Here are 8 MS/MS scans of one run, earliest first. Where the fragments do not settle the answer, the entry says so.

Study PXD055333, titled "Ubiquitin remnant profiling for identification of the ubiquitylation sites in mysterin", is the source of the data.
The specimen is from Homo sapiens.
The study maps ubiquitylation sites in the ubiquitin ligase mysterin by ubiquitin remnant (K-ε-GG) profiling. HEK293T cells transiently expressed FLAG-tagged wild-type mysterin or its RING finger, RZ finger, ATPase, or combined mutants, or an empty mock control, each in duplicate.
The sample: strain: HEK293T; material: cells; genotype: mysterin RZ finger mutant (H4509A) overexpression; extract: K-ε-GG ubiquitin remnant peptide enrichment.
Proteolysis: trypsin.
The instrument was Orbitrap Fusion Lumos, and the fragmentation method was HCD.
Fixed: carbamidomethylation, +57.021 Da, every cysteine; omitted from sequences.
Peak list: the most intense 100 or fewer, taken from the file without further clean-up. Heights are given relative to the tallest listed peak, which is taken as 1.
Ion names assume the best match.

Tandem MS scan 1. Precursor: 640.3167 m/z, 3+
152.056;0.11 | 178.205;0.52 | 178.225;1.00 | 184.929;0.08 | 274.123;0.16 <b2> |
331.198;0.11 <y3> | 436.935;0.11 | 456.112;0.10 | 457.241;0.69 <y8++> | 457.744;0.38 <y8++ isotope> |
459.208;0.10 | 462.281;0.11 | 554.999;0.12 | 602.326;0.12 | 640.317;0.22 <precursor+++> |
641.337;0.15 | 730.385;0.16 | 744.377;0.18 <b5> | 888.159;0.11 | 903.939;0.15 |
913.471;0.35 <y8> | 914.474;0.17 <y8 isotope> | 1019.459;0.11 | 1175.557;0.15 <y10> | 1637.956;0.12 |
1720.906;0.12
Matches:
1. LCEK[+114.0429]VFDPQNDKPSK: 90%
Share of listed intensity explained: 42%; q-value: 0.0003; Source protein: Actin-related protein 2/3 complex subunit 3 (ARPC3, O15145); Organism: Homo sapiens; Order not fixed by the main ion series: L1-C2, E3-V5, F6-D7, P8-K12, P13-K15

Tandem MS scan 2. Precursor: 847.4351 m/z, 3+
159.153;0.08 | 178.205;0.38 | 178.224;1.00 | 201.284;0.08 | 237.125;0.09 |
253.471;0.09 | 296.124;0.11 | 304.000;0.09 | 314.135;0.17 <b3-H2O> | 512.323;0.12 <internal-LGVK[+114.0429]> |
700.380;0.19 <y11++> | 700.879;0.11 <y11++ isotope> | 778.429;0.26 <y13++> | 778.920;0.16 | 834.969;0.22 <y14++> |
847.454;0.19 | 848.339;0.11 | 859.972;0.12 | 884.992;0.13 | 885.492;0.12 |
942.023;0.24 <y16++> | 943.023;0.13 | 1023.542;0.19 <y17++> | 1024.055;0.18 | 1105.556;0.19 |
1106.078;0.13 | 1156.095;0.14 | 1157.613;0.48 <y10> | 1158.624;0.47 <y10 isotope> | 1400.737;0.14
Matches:
1. ETTYYDVLGVK[+114.0429]PNATQEELKK: 90%
Share of listed intensity explained: 40%; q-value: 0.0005; Source protein: DnaJ homolog subfamily A member 1 (DNAJA1, P31689); Organism: Homo sapiens; Order not fixed by the main ion series: E1-Y4, D6-V7, G9-V10, P12-K21

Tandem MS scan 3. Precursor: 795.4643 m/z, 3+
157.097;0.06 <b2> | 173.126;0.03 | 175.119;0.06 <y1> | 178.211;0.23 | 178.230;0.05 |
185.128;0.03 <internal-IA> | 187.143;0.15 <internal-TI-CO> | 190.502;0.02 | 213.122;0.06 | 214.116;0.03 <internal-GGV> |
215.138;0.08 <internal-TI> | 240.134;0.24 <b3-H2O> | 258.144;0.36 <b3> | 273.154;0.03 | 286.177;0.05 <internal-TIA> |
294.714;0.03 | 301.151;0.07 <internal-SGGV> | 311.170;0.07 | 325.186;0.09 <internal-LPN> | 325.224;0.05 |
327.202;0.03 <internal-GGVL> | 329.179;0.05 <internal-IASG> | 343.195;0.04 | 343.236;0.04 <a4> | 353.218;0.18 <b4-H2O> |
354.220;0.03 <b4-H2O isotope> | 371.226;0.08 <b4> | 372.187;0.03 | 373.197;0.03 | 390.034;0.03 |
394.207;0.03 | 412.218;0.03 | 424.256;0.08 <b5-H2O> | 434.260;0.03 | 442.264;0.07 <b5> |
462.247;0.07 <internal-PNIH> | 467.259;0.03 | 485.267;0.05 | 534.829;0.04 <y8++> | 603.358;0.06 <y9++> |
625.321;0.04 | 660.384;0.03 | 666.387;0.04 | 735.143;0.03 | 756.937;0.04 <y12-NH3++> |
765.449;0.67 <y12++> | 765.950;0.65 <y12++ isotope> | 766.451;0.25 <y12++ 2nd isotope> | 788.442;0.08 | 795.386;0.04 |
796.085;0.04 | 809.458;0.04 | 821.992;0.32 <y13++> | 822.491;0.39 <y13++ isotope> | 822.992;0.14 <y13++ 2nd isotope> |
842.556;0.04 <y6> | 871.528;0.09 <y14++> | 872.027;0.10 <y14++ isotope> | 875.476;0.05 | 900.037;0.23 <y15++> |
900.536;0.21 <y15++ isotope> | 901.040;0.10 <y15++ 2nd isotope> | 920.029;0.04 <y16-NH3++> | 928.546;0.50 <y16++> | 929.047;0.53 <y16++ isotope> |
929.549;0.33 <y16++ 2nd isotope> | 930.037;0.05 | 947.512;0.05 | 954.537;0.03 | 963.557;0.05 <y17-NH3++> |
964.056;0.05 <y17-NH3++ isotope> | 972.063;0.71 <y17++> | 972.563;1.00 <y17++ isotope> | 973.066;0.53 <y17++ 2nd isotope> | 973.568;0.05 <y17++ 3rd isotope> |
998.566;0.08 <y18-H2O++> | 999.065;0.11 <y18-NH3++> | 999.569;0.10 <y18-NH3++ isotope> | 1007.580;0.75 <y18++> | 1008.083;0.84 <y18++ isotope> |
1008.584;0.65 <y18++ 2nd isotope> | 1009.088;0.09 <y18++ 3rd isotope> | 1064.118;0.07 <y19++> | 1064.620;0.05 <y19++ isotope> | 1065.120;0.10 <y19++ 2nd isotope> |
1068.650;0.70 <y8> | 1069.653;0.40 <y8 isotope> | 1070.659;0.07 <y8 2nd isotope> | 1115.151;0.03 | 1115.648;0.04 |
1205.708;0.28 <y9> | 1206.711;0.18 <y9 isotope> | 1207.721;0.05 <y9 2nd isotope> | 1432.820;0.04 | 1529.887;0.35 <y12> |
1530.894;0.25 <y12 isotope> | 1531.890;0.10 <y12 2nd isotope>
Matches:
1. GVTIASGGVLPNIHPELLAK[+114.0429]KR: 50%
2. GVTIASGGVLPNIHPELLAKK[+114.0429]R: 45%
The site of the modification is ambiguous.
Source protein: Core histone macro-H2A.1 (MACROH2A1, O75367); Organism: Homo sapiens

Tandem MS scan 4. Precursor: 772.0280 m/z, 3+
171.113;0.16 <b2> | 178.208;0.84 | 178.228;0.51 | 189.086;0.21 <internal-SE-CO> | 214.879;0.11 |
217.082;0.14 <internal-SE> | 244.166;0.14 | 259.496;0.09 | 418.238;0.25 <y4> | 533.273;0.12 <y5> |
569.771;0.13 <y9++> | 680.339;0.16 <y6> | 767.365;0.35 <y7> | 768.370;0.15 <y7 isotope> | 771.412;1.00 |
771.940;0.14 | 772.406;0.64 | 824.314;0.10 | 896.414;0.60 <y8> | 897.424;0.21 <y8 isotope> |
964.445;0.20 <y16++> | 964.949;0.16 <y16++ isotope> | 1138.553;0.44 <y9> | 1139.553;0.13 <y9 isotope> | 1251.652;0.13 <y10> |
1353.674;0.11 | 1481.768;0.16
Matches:
1. GLSEDTTEETLK[+114.0429]ESFDGSVR: 90%
Share of listed intensity explained: 48%; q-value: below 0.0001; Source protein: Nucleolin (NCL, P19338); Organism: Homo sapiens; Order not fixed by the main ion series: G1-L2, S3-E4, D5-T10, G17-R20

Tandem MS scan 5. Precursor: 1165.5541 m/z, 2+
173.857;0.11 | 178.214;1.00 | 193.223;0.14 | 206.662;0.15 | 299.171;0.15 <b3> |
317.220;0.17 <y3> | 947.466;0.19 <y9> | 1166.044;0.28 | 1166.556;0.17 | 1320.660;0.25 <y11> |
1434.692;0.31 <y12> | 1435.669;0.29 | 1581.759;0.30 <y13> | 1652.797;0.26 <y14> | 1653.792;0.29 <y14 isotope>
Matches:
1. NALESYAFNMK[+114.0429]SAVEDEGLK: 90%
Share of listed intensity explained: 47%; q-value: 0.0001; Source protein: Heat shock 70 kDa protein 1A (HSPA1A, P0DMV8); Organism: Homo sapiens; Order not fixed by the main ion series: N1-L3, E4-Y6, M10-K11, S12-E17, G18-K20

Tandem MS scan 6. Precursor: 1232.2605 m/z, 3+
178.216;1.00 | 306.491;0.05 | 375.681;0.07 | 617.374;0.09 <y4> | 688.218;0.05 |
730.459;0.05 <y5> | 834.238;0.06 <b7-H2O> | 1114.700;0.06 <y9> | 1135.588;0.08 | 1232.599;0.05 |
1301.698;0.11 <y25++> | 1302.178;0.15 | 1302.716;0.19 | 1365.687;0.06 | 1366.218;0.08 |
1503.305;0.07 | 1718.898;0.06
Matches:
1. EAESCDCLQGFQLTHSLGGGTGSGMGTLLISK[+114.0429]IR: 30%
2. EAESCDCLQGFQLTHSLGGGTGSGMGTLLLSK[+114.0429]IR: 30%
3. something else: 40%
Leucine and isoleucine cannot be told apart here.

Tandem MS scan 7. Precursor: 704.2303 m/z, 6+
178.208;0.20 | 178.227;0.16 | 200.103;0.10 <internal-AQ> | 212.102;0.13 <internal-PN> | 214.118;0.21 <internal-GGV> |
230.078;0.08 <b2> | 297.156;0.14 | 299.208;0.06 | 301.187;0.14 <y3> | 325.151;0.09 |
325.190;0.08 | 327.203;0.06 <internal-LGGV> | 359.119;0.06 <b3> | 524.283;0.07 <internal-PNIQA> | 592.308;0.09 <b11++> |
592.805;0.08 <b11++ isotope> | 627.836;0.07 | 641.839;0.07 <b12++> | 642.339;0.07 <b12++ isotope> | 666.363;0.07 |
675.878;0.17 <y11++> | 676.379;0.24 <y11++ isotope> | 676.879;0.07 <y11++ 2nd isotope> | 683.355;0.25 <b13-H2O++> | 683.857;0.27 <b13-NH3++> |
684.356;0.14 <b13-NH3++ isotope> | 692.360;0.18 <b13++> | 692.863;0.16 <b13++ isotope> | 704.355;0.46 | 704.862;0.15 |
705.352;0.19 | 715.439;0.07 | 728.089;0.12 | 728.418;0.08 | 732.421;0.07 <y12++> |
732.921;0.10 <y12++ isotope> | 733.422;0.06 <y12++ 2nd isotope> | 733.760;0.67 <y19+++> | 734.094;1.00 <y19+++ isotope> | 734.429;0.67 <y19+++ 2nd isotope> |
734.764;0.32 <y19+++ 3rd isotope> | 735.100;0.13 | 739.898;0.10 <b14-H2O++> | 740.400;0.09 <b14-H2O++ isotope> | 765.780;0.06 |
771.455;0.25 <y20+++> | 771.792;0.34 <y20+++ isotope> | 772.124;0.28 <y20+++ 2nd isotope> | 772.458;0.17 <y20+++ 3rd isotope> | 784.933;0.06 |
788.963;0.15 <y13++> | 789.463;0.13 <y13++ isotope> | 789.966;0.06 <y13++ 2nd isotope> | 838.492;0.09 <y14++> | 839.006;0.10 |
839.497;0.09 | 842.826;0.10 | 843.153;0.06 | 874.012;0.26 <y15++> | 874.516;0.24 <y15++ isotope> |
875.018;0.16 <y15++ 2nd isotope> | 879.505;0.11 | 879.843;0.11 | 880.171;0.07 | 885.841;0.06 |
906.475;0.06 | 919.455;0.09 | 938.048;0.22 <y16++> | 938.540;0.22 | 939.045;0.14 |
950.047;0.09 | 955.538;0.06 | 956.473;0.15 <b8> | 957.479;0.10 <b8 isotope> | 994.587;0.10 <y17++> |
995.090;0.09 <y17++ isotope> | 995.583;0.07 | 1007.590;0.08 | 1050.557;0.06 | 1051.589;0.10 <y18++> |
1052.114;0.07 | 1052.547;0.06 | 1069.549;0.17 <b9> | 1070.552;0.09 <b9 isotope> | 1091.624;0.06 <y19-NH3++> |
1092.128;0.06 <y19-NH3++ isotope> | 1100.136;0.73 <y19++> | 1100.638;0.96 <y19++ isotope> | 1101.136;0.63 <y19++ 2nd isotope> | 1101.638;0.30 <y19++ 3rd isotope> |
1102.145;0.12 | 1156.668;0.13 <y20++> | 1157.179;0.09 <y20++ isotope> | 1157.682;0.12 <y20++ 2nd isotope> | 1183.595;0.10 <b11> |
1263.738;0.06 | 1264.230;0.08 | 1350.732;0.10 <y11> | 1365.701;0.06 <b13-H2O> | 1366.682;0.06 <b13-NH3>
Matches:
1. NDEELNKLLGGVTIAQGGVLPNIQAVLLPKK[+114.0429]TESHKPGK: 40%
2. NDEELNKLLGGVTIAQGGVLPNIQAVLLPKKTESHK[+114.0429]PGK: 30%
3. NDEELNKLLGGVTIAQGGVLPNIQAVLLPK[+114.0429]KTESHKPGK: 25%
The site of the modification is ambiguous.
Source protein: Histone H2A type 2-B (H2AC21, Q8IUE6); Organism: Homo sapiens

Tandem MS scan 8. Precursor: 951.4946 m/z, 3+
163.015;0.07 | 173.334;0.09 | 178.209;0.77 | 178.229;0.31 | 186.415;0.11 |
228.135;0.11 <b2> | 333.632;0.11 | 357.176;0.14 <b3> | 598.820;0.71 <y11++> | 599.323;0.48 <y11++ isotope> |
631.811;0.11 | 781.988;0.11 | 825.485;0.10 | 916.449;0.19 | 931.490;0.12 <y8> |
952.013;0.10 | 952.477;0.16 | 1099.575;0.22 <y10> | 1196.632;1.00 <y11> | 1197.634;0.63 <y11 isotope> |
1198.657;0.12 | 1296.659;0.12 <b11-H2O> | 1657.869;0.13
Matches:
1. INELTGIK[+114.0429]ESDTGLAPPALWDLAADK: 60%
2. something else: 40%